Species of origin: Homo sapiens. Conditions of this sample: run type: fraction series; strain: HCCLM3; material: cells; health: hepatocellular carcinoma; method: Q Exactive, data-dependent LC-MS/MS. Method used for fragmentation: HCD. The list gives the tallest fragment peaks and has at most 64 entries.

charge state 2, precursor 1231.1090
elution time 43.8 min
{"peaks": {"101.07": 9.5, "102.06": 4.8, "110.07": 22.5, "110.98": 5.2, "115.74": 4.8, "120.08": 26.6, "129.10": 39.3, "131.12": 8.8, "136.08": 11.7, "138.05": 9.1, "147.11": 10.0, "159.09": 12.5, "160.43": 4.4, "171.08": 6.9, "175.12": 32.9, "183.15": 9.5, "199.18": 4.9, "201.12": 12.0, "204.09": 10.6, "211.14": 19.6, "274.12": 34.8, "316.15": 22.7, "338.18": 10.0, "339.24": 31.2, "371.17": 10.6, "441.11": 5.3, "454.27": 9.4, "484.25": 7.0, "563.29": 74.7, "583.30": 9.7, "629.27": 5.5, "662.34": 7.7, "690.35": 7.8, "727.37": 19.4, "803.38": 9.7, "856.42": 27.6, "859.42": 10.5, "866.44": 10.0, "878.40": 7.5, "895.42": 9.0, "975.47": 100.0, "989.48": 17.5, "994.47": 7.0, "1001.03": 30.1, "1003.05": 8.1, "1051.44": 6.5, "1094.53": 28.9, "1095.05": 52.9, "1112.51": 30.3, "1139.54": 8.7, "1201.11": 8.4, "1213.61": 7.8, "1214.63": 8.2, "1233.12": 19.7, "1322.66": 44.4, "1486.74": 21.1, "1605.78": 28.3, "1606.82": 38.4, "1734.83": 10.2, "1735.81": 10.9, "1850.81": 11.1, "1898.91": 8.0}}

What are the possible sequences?
LC(cam)PLKDEPWPIHPWEPGSFR
P(correct): 99%

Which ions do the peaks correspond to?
{"immonium E": 102.06, "immonium H": 110.07, "immonium F": 120.08, "immonium W": 159.09, "y1": 175.12, "int(PL-CO)": 183.15, "int(PL)": 211.14, "b2": 274.12, "int(PLK)": 339.24, "b3": 371.17, "b4": 484.25, "y5": 563.29, "int(PLKDE)": 583.30, "b6": 727.37, "y13++": 803.38, "b7": 856.42, "y14-NH3++": 859.42, "y7": 878.40, "y8": 975.47, "y16++": 989.48, "y18++": 1094.53, "y9": 1112.51, "b9": 1139.54, "y11": 1322.66, "b12": 1486.74, "y13": 1605.78, "y14": 1734.83, "b15": 1898.91}

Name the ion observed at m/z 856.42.
Ion: b7. m/z: 856.42. Corresponds to the first 7 residues (LCPLKDE), charge 1+.

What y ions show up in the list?
y1, y5, y7, y8, y9, y11, y13, y14, y16 and y18.

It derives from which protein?
Large ribosomal subunit protein uL3m (MRPL3, P09001), residues 77 to 96.